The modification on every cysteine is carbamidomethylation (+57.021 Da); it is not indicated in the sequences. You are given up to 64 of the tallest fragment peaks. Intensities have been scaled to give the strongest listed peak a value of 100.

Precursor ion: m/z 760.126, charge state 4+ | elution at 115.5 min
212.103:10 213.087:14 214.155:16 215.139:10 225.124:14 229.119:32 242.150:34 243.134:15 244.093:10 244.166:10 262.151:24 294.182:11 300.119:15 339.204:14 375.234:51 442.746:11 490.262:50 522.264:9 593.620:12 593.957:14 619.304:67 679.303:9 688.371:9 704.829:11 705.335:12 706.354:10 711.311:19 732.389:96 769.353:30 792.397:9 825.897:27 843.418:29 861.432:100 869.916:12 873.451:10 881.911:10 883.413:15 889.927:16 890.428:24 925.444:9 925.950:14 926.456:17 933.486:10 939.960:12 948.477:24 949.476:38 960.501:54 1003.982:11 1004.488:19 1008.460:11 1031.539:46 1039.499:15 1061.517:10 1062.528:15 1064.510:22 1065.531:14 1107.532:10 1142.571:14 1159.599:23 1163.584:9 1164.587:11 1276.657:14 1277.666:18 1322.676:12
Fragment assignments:
262.151: y2
375.234: y3
490.262: y4
619.304: y5
732.389: y6
861.432: y7
960.501: y8
1031.539: y9
1159.599: y10
229.119: b2
883.413: b15++
939.960: b16++
1003.982: b17++
1039.499: b18++
843.418: y7-H2O
1142.571: y10-NH3
213.087: int PD
214.155: int IQ-CO
215.139: int EL-CO
225.124: int EL-H2O
242.150: int IQ
243.134: int EL
244.093: int NE
300.119: int PDS
679.303: int PDSLHE
1004.488: b17++ isotope
Possible identities:
1. DLPDSLHELHLDHNEIQAVELEDLSR [probable, 90%]
Mods: none
Theoretical neutral mass: 3036.4789 Da
Intensity explained: 59%
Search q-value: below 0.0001
Protein's organism: Dicentrarchus labrax
Observed mass: 3036.475 Da

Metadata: The sample was obtained from Dicentrarchus labrax. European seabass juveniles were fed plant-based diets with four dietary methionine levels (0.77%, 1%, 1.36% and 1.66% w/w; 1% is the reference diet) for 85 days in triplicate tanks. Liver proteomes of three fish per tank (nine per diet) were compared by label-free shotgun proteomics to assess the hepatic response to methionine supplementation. The sample: material: liver; time: 85 days of feeding. The proteins were cleaved with trypsin. Analysis was carried out on Q Exactive.